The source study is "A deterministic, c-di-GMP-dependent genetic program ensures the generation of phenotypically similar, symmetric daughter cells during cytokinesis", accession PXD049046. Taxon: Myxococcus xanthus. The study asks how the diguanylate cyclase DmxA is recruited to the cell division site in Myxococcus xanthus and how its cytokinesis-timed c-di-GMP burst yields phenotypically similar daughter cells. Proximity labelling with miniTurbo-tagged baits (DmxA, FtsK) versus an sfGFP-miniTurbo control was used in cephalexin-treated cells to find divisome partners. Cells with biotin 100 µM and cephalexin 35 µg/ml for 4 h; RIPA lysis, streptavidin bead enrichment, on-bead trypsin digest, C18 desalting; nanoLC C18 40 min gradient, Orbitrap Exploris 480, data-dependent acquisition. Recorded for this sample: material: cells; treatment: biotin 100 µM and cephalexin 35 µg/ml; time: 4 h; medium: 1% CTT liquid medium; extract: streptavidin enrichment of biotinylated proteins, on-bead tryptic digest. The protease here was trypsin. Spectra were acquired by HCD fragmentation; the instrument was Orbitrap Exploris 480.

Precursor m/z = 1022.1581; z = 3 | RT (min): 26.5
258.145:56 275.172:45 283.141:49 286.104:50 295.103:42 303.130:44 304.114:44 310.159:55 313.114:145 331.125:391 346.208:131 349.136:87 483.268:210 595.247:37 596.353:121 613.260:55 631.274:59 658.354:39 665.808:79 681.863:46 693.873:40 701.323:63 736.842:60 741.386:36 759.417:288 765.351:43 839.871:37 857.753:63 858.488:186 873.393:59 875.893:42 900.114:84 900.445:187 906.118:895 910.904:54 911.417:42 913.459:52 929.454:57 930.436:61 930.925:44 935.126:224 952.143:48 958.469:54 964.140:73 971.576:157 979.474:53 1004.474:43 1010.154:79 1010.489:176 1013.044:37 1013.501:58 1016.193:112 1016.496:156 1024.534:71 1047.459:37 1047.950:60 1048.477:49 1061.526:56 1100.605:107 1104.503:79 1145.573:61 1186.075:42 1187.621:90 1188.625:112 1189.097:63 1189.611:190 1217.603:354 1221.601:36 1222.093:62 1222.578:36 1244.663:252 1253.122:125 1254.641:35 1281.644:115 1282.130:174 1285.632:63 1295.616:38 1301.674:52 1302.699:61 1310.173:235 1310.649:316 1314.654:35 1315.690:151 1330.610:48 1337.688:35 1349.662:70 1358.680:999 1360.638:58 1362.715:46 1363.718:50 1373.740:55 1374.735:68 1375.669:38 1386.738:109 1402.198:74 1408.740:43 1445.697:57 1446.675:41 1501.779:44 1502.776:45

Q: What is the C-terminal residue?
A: Lysine [K].

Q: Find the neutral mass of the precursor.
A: 3063.452 Da. Working: subtract the proton mass 1.00728 from the m/z, then multiply by 3.

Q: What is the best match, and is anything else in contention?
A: SSSSPGGAGSNELRFEDAAGSELVYLHAQK
Chance of being right: 99%
Competing matches: none

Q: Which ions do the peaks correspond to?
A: y2 = 275.17, y3 = 346.21, y4 = 483.27, y5 = 596.35, y6 = 759.42, y7 = 858.49, y8 = 971.58, y9 = 1100.61, y10 = 1187.62, y11 = 1244.66, y12 = 1315.69, y12(2+) = 658.35, y13 = 1386.74, y13(2+) = 693.87, y14 = 1501.78, y20(2+) = 1145.57, y21(2+) = 1189.10, y22(2+) = 1217.60, y23(2+) = 1253.12, y24(2+) = 1281.64, y26(2+) = 1358.68, y27(2+) = 1402.20, y27(3+) = 935.13, y28(2+) = 1445.70, y28(3+) = 964.14, b4 = 349.14, b8 = 631.27, b17(2+) = 839.87, b19(2+) = 910.90, b22(2+) = 1047.46, y2-17 = 258.15, y17-18(2+) = 958.47, y26-18(2+) = 1349.66, b4-18 = 331.13, b8-18 = 613.26, precursor-17(3+) = 1016.50, int. PGGA = 283.14, y10 M+1 = 1188.63, y14 M+1 = 1502.78